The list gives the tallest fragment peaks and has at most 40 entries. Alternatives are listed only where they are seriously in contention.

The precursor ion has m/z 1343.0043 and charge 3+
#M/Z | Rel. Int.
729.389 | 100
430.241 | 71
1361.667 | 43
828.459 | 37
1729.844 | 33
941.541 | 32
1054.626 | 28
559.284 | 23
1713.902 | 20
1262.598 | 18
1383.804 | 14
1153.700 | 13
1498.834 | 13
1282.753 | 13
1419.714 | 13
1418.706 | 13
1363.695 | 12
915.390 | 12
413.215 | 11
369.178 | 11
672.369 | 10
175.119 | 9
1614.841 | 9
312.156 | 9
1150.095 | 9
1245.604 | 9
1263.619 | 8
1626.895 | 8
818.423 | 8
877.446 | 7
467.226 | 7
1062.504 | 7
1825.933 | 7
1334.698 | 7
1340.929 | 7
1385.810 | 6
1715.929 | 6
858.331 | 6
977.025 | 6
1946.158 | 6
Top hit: (carb)-GSPTAPVHDESLVGPVDPSSGQQSRDTEVLLVGLEPGTR
Certainty: 0.90
Formula: C170H276N50O63; Theoretical neutral mass: 4025.9930 Da; Error: -0.5 ppm; Matched intensity: 52%; Source protein: Receptor-type tyrosine-protein phosphatase eta (PTPRJ, Q12913)
Peaks accounted for: 729.39 is y7+, 430.24 is y4+, 828.46 is y8+, 941.54 is y9+, 1054.63 is y10+, 559.28 is y5+, 1153.70 is y11+, 413.22 is y4-NH3+, 369.18 is int. GPVD, 672.37 is y6+, 175.12 is y1+, 312.16 is int. PVD

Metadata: The sample material stems from Homo sapiens. Conditions of this sample: clinical group: histologically normal; time: adult; material: monocytes; extract: basic reversed-phase peptide fractionation; method: basic reversed-phase fractionation, LTQ Orbitrap Elite; fraction: 06. The peptide ions were fragmented by HCD.